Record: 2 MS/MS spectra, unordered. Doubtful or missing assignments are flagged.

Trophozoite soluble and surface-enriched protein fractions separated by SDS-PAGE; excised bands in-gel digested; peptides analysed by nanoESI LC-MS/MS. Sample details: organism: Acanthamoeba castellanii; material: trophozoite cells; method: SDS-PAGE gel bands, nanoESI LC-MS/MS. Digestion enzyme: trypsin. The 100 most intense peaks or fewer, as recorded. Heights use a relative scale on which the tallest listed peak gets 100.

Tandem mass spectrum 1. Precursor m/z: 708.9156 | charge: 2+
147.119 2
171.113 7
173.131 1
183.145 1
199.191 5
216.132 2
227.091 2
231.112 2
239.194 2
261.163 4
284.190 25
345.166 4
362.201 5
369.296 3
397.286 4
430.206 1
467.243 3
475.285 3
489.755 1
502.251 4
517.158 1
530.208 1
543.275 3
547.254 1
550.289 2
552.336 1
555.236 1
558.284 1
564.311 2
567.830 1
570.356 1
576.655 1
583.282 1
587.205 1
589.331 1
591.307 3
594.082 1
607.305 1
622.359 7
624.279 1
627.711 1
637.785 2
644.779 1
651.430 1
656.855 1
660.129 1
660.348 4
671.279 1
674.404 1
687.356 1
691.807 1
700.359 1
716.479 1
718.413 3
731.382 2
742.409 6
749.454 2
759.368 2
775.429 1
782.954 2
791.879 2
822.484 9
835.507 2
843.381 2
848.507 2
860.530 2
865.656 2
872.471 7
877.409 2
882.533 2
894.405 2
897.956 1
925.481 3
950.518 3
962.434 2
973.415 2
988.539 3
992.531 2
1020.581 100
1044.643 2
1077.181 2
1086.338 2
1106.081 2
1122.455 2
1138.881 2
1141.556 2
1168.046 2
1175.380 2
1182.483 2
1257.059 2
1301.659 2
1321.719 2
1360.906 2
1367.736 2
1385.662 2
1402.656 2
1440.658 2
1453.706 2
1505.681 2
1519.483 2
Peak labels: 147.119 = y1, 261.163 = y2, 362.201 = y3, 475.285 = y4, 622.359 = y5, 822.484 = y7, 1020.581 = y9, 171.113 = b2, 284.190 = b3, 397.286 = b4, 345.166 = y3-NH3, 718.413 = y6-NH3
Top hit: AVILPTSIFLTNK
How sure: 99%
Precursor error: -15.6 ppm

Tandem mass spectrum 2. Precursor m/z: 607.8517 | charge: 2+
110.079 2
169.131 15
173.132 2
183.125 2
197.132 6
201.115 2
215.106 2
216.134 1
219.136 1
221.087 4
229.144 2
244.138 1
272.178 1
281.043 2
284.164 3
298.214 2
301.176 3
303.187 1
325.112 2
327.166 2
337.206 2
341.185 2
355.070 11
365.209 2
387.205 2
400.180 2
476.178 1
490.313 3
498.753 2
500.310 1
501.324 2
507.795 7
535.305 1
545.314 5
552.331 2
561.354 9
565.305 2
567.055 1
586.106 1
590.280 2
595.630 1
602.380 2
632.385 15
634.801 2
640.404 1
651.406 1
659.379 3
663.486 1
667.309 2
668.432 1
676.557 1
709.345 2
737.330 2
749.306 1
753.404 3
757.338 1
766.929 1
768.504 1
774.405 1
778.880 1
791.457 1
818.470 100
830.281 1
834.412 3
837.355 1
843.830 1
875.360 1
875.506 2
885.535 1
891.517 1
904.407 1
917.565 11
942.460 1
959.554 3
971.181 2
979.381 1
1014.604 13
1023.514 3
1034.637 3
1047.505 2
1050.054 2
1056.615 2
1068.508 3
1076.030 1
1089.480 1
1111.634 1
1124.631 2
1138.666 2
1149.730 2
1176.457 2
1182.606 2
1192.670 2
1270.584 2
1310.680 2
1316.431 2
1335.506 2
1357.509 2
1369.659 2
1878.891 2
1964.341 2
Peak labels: 301.176 = y3, 561.354 = y5, 632.385 = y6, 818.470 = y8, 917.565 = y9, 1014.604 = y10, 507.795 = y10++, 201.115 = b2, 284.164 = y3-NH3, 173.132 = a2, 169.131 = internal PV-CO, 197.132 = internal PV
Top hit: LSPVSVAFLGPK
How sure: 45%